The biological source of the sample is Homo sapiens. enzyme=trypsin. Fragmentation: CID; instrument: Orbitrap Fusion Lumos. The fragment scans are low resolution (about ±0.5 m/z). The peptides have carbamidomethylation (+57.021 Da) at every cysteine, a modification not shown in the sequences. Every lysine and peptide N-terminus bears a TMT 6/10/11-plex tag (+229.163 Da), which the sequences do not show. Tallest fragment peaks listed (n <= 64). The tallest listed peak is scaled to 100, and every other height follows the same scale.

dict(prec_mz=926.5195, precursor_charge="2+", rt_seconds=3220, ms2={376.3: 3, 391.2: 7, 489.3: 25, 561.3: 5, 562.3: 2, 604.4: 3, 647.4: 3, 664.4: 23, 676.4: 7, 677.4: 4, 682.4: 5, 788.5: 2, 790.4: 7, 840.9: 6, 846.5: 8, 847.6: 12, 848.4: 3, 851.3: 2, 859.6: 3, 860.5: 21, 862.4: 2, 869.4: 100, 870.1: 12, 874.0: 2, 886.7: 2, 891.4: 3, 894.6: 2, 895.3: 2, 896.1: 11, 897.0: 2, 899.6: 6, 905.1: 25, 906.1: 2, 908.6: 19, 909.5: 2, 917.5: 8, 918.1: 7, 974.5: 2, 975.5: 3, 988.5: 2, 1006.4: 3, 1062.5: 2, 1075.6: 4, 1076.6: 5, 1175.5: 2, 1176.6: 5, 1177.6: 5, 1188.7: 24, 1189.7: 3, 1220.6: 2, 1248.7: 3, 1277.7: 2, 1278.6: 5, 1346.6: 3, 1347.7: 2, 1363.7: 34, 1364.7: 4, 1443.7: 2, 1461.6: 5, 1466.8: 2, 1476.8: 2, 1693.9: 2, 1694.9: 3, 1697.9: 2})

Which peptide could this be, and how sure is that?
* RYDGSQQALDLK (confidence 99%)

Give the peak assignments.
y1 (376.3), y2 (489.3), y3 (604.4), b3-NH3 (647.4), b3 (664.4), y5 (788.5), b5-H2O (790.4), y6-NH3 (899.6), a6 (908.6), y9 (1188.7), y9+i (1189.7), b9 (1248.7), b10-NH3 (1346.6), b10-NH3+i (1347.7), b10 (1363.7), b10+i (1364.7), b11 (1476.8)

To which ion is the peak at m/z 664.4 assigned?
That peak, m/z 664.4, is b3: the first 3 residues (RYD), charge 1+.

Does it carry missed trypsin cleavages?
1, namely after R1.

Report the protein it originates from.
Nuclear RNA export factor 1 (NXF1, Q9UBU9), residues 219 to 230.

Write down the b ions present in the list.
b3, b9, b10 and b11.